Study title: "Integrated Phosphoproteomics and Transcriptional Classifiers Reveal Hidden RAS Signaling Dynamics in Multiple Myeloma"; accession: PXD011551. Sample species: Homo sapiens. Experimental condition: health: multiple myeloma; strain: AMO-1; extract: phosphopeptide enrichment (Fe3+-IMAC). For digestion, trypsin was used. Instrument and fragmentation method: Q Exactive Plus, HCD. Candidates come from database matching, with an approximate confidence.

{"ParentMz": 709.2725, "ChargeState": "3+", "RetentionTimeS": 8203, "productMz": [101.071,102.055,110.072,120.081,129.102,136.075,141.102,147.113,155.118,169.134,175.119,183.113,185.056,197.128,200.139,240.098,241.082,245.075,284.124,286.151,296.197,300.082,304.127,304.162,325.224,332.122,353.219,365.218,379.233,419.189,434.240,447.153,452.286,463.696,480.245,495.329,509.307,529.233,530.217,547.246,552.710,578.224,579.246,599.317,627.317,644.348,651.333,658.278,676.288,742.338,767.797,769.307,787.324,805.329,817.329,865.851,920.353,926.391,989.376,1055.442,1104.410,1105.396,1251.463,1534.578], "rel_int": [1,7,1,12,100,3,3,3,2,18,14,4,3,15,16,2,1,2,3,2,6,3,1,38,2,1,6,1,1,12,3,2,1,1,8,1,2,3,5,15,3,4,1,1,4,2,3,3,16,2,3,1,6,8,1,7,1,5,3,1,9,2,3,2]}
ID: AKPVVS[Phospho]DFDS[Phospho]DEEQDER
Estimated probability: 0.98
Mods: phosphorylation on S6 and phosphorylation on S10
Molecular formula: C81H126N22O41P2
Monoisotopic mass: 2124.7926 Da
Error: +1.4 ppm
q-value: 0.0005
Source protein: SWI/SNF-related matrix-associated actin-dependent regulator of chromatin subfamily A member 2 (SMARCA2, P51531)
Protein positions: 1563-1579
Stretches of unproven order: A1-K2, P3-V5, S6-S10
Fragment annotation: 101.071 (immonium Q), 102.055 (immonium E), 120.081 (immonium F), 169.134 (PV-CO internal), 175.119 (y1), 183.113 (b2-NH3), 197.128 (PV internal), 200.139 (b2), 245.075 (DE internal), 286.151 (y2-H2O), 296.197 (PVV internal), 304.162 (y2), 325.224 (KPV internal), 379.233 (b4-NH3), 419.189 (y3), 495.329 (b5), 529.233 (y4-H2O), 530.217 (y4-NH3), 547.246 (y4), 552.710 (y9-H3PO4(2+)), 578.224 (PVVS[Phospho]D internal), 658.278 (y5-H2O), 676.288 (y5), 787.324 (y6-H2O), 805.329 (y6), 920.353 (y7), 989.376 (y8-H3PO4), 1104.410 (y9-H3PO4)